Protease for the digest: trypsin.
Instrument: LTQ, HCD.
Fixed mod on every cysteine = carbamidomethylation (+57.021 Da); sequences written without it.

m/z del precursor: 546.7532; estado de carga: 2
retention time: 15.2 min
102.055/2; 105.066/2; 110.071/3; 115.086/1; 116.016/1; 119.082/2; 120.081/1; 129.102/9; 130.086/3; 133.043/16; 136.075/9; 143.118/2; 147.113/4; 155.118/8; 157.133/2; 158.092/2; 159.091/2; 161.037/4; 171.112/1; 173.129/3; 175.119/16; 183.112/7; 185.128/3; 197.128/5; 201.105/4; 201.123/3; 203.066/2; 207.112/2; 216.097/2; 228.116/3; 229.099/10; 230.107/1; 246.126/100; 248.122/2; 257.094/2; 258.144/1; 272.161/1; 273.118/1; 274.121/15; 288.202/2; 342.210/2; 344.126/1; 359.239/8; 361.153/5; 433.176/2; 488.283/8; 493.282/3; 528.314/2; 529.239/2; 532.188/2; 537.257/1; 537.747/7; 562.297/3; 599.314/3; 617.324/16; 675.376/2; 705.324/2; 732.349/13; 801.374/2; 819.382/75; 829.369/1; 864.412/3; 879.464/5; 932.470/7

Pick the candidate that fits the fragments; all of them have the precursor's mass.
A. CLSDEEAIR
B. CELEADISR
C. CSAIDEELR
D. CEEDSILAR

Which one? A, CLSDEEAIR. Match counts for b and y ions: 10 for A, 2 for B, 3 for C and 3 for D.

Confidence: almost certain, 99%
Peak labels: 175.12 [y1], 288.20 [y2], 359.24 [y3], 488.28 [y4], 617.32 [y5], 732.35 [y6], 819.38 [y7], 932.47 [y8], 274.12 [b2], 361.15 [b3], 158.09 [y1-NH3], 342.21 [y3-NH3], 599.31 [y5-H2O], 801.37 [y7-H2O], 133.04 [a1], 246.13 [a2], 537.75 [precursor-H2O²⁺], 157.13 [internal AI-CO], 173.13 [internal LS-CO], 183.11 [internal LS-H2O], 185.13 [internal AI], 201.12 [internal LS], 203.07 [internal SD], 102.06 [immonium E]